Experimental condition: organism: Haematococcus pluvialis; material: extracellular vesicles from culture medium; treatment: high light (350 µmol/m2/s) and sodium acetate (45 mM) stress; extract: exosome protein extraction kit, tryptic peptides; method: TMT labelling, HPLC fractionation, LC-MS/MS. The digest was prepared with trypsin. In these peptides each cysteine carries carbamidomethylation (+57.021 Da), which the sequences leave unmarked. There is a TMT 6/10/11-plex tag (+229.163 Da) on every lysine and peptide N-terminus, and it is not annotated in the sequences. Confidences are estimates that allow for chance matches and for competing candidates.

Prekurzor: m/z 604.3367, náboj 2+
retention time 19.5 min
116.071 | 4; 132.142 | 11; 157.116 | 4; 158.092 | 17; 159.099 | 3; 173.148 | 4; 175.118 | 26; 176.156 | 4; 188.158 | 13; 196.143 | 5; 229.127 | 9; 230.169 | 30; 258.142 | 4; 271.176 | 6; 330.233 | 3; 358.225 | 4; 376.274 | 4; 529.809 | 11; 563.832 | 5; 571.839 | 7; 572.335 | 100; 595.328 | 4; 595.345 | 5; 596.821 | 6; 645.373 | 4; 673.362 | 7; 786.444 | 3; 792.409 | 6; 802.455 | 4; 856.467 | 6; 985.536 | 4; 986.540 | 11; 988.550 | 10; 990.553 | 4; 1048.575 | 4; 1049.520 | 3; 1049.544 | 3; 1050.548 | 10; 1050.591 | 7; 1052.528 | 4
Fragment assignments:
175.118 → y1 +R
358.225 → b1 +Q
645.373 → b4 +LSS
792.409 → b5 +M[Oxidation]
158.092 → y1-NH3
271.176 → y2-NH3
673.362 → y6-CH4SO
786.444 → y7-CH4SO
856.467 → b6-CH4SO
330.233 → a1
572.335 → precursor-CH4SO++
595.328 → precursor-H2O++
230.169 → whole tag
Best candidate: QLSSM[Oxidation]QLR
Certainty: near certain
Alternative assignments: n/a
PTMs: oxidation on M5
Molecular formula: C47[13C]4H91N14[15N]O16S
Calculated mass: 1206.6593 Da
Precursor mass error: -0.4 ppm
Explained intensity: 57%
Cleavages seen: 4 of 7
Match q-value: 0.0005
Precursor neutral mass: 1206.659 Da
Order taken from the database: L2-S4, Q6-L7